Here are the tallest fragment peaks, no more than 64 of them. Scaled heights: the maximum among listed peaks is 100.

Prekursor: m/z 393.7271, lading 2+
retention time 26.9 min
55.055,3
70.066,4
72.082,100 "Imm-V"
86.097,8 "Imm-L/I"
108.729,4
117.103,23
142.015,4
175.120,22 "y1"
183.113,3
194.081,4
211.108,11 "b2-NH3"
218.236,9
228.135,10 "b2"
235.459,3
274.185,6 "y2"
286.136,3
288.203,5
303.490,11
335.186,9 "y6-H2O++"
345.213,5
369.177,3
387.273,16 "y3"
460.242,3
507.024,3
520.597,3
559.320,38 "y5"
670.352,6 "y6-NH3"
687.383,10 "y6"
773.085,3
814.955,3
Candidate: VQGDLVR
Probability: 0.99
Alternatives: n/a
Modified residues: none
Calculated monoisotopic mass: 785.4396 Da
Precursor error: +0.1 ppm
Share of listed intensity explained: 70%
Protein match: histidine--tRNA ligase (HisRS, Q8IQX8)
Protein positions: 14-20
Taxon: Drosophila melanogaster
Precursor neutral mass: 785.440 Da
Order taken from the database: G3-D4

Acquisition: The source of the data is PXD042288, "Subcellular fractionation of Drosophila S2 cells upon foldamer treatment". The biological source of the sample is Drosophila melanogaster. Recorded for this sample: material: cultured cells; medium: Schneider's Drosophila medium; time: 48 h. The enzyme used for digestion was trypsin. MS2 spectra: HCD, acquired on Q Exactive HF.